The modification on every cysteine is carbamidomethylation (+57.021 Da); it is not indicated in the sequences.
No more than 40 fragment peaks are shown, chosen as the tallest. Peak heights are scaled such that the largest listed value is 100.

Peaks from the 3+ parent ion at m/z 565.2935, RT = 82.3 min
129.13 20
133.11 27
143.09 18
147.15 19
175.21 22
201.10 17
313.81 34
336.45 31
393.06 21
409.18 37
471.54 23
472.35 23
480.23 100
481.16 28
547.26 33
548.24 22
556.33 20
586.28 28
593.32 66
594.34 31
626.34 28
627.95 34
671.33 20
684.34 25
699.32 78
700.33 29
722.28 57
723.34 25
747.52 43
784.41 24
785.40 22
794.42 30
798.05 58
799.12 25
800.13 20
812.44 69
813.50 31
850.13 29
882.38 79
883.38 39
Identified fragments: y1 +R 175.21, y3 +YA 409.18, y4 +A 480.23, y5 +I 593.32, y6 +Q(+0.98) 722.28, y7 +C 882.38, y12^2 747.52, y13^2 +T 798.05, b2 +VT 201.10, b5 +NRD 586.28, b6 +I 699.32, b7 +I 812.44, a6 671.33, y4+i 481.16, y5+i 594.34, b6+i 700.33, y6+i 723.34, b7+i 813.50, y7+i 883.38
Best match: VTNRDIICQ(+0.98)IAYAR
Chance of being right: 98%
Modifications: deamidation on Q9 | Formula: C72H120N22O23S | Calculated mass: 1692.8617 Da | Mass error: -1.8 ppm | Intensity explained: 62% | Bonds covered: 10 of 13 | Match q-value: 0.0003 | From protein: Large ribosomal subunit protein uL18 (Rpl5, P47962) | Protein's organism: Mus musculus

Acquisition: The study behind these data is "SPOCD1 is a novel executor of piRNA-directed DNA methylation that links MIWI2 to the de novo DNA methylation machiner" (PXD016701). The sample was obtained from Mus musculus. Sample details: material: foetal testis; time: embryonic day 16.5; genotype: wild type; treatment: benzonase; extract: anti-HA immunoprecipitation. Proteins were proteolysed with trypsin. MS instrument: Orbitrap Fusion Lumos | fragmentation: HCD. MS2 resolution: low (0.5 m/z tolerance).